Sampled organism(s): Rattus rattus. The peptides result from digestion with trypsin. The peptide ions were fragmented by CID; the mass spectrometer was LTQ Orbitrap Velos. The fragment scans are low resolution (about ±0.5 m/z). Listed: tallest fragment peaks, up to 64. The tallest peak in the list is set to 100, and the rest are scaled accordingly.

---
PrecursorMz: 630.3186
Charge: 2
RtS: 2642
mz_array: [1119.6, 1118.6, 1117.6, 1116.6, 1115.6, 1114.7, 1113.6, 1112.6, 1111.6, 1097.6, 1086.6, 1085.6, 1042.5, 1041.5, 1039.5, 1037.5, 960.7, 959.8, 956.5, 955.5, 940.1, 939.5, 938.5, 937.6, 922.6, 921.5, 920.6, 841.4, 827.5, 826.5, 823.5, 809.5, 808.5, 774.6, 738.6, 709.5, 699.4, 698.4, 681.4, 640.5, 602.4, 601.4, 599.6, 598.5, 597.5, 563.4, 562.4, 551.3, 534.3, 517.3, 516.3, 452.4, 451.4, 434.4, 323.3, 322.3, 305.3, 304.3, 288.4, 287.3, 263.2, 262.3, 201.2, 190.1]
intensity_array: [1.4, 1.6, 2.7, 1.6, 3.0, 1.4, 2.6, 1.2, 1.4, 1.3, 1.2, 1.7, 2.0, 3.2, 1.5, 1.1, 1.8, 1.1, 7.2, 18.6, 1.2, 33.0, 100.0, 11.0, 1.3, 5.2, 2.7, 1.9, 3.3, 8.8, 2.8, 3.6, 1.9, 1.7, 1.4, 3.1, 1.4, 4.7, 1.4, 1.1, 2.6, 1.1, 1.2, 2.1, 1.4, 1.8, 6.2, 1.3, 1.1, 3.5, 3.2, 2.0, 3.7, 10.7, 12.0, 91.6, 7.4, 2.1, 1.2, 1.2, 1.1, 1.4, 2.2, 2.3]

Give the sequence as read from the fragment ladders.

Precursor (2+) at m/z 630.3186: neutral mass 1258.623 Da.

From a start of water plus a proton (19.018), the y ions read from the C-terminal end:
y2 322.3: +303.3 = possibly F + R, or M(+15.99) + R (order not shown)
y? 698.4: +376.1 = a gap, left open
y? 826.5: +128.1 = Q
The gap from the last y ion to the whole peptide (MH+) is 433.1, which corresponds to E with the terminal +304.21

b series, read from the N-terminus, beginning at a proton (1.007):
b1 434.4: +433.4 = E with the terminal +304.21
b2 562.4: +128.0 = Q
b3 709.5: +147.1 = F
b4 823.5: +114.0 = N
b5 938.5: +115.0 = D
Whole peptide (MH+, less water) minus the last b ion: 303.1 = possibly F + R, or M(+15.99) + R (order not shown)

So far the sequence reads [+304.2054]-EQFND<303.3>, with masses in place of the unread parts.

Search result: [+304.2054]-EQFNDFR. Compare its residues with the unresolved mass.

303.3 = FR (calculated 303.170)
The peptide's calculated mass is 1258.625 Da.

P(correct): 0.99
Peak assignments:
- b5, 938.5
- y2, 322.3
- b5+i, 939.5
- b1, 434.4
- y6, 826.5
- y2-NH3, 305.3
- b2, 562.4
- b5-NH3, 921.5
- y5, 698.4
- y6-NH3, 809.5
- y6+i, 827.5
- b3, 709.5
- b4, 823.5
- b5-H2O, 920.6
- y2-H2O, 304.3
- b2+i, 563.4
- y5+i, 699.4
- b5-NH3+i, 922.6